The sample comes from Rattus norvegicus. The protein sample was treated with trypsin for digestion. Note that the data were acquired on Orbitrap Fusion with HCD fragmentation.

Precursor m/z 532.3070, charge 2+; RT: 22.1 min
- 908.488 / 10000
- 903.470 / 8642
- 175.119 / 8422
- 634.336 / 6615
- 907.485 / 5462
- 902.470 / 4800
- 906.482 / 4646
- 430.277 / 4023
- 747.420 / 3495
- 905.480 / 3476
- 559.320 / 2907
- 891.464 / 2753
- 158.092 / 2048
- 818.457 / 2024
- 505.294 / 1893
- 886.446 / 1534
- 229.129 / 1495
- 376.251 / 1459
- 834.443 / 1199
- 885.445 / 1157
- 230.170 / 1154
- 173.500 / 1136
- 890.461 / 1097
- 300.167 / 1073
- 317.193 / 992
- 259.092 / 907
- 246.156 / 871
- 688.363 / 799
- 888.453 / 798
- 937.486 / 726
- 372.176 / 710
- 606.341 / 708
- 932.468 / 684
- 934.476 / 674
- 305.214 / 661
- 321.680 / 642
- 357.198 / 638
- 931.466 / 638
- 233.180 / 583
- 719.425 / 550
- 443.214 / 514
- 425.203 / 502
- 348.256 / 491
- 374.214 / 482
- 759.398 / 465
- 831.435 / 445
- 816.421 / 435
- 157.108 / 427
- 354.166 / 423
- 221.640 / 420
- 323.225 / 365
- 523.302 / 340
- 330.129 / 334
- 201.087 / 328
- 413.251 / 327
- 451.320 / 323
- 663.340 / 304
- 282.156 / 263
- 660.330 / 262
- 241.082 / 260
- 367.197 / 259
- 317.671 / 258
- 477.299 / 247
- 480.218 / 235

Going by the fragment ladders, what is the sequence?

The uncharged mass of the precursor at m/z 532.3070 (2+) is 1062.599 Da.

The y series goes from the C-terminus, and its starting value is water plus a proton (19.018):
y1 175.119: +156.101 = R
y2 246.156: +71.037 = A
y3 317.193: +71.037 = A
y4 430.277: +113.084 = L/I
y5 559.320: +129.043 = E
y6 688.363: +129.043 = E
From the end of the y ladder to the whole peptide (MH+): 375.24 = A with the terminal +304.21

Beginning at a proton (1.007), read the b ions from the N-terminus:
b1 376.251: +375.244 = A with the terminal +304.21
b2 505.294: +129.043 = E
b3 634.336: +129.042 = E
b4 747.420: +113.084 = L/I
b5 818.457: +71.037 = A
Interval from the last b ion to the full peptide (MH+ less H2O): 227.14 = a gap that may be A + R, or L/I + N, or Q + V (this step gives no order)

[TMTpro]-AEELAAR matches; calculated mass 1062.599 Da. The steps do not tell L from I, so the letters chosen there are not shown by the ladders.

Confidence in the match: firm, 99%
Ions assigned:
y1 +R: 175.119
y2 +A: 246.156
y3 +A: 317.193
y4 +L: 430.277
y5 +E: 559.320
y6 +E: 688.363
b1 +[TMTpro]-A: 376.251
b2 +E: 505.294
b3 +E: 634.336
b4 +L: 747.420
b5 +A: 818.457
y1-H2O: 157.108
y1-NH3: 158.092
y2-NH3: 229.129
y3-NH3: 300.167
y4-NH3: 413.251
a1: 348.256
a2: 477.299
a3: 606.341
a4: 719.425
prec-H2O^2+: 523.302
internal EEL-H2O: 354.166
internal EEL: 372.176
internal EELA: 443.214
intact tag: 305.214